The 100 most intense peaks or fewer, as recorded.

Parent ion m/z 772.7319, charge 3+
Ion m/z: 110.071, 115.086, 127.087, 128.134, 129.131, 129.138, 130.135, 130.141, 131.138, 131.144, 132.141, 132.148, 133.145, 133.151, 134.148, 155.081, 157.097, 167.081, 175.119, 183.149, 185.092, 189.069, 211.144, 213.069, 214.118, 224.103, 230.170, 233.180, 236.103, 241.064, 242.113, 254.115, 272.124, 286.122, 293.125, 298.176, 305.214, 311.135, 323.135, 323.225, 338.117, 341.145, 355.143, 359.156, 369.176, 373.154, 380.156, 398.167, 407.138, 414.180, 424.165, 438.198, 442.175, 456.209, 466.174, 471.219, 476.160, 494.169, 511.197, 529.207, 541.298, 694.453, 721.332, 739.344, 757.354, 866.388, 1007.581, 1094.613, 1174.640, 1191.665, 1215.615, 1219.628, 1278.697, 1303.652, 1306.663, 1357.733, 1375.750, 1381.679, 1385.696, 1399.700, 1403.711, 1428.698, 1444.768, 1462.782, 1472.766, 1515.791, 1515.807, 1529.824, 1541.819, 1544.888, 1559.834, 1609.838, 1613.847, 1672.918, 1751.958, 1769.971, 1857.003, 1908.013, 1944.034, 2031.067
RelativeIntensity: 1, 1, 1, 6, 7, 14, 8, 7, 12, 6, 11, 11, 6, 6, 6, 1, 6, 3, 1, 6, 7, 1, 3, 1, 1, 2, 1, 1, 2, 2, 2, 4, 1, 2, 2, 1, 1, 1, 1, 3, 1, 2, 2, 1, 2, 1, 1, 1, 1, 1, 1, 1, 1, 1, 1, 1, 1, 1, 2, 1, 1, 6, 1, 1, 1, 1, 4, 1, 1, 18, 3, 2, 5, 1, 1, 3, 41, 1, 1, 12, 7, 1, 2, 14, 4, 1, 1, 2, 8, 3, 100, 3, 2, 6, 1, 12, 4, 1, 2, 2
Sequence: MGPSSSPIPSPSPSPTDSK(+304.21)R (0.99)
PTMs: a TMTpro tag on K19 | Monoisotopic mass: 2315.1752 Da | Mass error: -0.6 ppm | Matched intensity: 84% | From protein: Protein kinase C gamma type (Prkcg, P63319)
Annotated peaks:
  127.087 internal GP-CO
  128.134 tag reporter
  129.131 tag reporter
  129.138 tag reporter
  130.135 tag reporter
  130.141 tag reporter
  131.138 tag reporter
  131.144 tag reporter
  132.141 tag reporter
  132.148 tag reporter
  133.145 tag reporter
  133.151 tag reporter
  134.148 tag reporter
  155.081 internal GP
  157.097 internal PS-CO
  167.081 internal PS-H2O
  175.119 y1
  183.149 internal PI-CO
  185.092 internal PS
  189.069 b2
  211.144 internal PI
  224.103 internal GPS-H2O
  242.113 internal GPS
  254.115 internal PSS-H2O
  272.124 internal PSS
  286.122 b3
  298.176 internal SPI
  305.214 cleaved tag
  355.143 b4-H2O
  359.156 internal PSSS
  369.176 internal PSPS
  373.154 b4
  442.175 b5-H2O
  456.209 internal PSSSP
  529.207 b6-H2O
  694.453 y3
  739.344 b8-H2O
  757.354 b8
  1007.581 y6
  1094.613 y7
  1174.640 y8-NH3
  1191.665 y8
  1278.697 y9
  1357.733 y10-H2O
  1375.750 y10
  1444.768 y11-H2O
  1462.782 y11
  1541.819 y12-H2O
  1559.834 y12
  1672.918 y13
  1751.958 y14-H2O
  1769.971 y14
  1857.003 y15
  1944.034 y16
  2031.067 y17

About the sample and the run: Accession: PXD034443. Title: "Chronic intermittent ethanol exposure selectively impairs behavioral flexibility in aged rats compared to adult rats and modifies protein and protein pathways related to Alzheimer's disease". Species sampled: Rattus norvegicus. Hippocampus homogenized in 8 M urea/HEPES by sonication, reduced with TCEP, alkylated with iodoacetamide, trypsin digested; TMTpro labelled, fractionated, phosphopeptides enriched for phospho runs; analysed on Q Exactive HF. The sample: material: hippocampus; time: aged (70 weeks old at start); tmt mix: ethanol gavage and water gavage rats; fraction: 20. Enzymatic digestion was performed using trypsin. Measurements were performed with Q Exactive HF as the instrument.